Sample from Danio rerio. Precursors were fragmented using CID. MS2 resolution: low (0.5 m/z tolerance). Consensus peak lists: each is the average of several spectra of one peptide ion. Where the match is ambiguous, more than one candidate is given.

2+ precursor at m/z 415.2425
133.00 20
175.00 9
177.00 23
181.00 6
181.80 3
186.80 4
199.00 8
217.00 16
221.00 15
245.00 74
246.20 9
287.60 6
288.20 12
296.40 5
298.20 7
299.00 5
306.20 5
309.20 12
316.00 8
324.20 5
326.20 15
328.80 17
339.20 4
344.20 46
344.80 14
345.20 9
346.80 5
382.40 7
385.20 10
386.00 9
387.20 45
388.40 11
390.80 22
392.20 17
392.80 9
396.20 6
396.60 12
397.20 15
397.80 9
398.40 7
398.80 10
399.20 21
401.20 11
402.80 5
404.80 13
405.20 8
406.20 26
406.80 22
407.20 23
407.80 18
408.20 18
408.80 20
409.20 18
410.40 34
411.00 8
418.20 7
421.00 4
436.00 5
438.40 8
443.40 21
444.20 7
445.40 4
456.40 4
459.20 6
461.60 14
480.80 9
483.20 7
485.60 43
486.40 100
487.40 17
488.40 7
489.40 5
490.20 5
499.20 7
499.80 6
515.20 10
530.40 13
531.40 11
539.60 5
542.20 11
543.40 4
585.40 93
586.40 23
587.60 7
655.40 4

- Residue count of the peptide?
  7 residues.

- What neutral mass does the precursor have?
  828.470 Da, where the mass equals 2 times (m/z − 1.00728).

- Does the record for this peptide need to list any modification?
  None.

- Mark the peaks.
  m/z 175.00: y1
m/z 288.20: y2
m/z 387.20: y3
m/z 486.40: y4
m/z 585.40: y5
m/z 245.00: b2
m/z 344.20: b3
m/z 542.20: b5
m/z 655.40: b6
m/z 326.20: b3-H2O
m/z 217.00: a2
m/z 406.20: p-H2O²⁺
m/z 388.40: y3 13C
m/z 487.40: y4 13C
m/z 586.40: y5 13C

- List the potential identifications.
  DEVVVLR
Confidence: 0.95
Other candidates: -